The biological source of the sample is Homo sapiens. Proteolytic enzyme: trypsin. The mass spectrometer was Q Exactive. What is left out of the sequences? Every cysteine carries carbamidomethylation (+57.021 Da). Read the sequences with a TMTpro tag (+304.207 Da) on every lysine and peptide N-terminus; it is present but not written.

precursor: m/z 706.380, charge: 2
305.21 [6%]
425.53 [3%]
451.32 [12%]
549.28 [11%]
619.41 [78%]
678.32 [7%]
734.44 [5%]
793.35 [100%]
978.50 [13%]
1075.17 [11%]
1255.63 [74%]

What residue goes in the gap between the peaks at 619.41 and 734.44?
They sit 115.03 apart, and that matches aspartate (D) (residue mass 115.03).

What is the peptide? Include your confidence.
EDEDPAK
Chance of being right: 0.99
Alternative assignments: none found

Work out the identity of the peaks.
- b(4), 793.35
- y(3), 619.41
- y(6), 978.50
- y(1), 451.32
- b(2), 549.28
- b(3), 678.32
- tag ion, 305.21
- y(4), 734.44

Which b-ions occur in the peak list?
b2, b3 and b4.

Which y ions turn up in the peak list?
y1, y3, y4 and y6.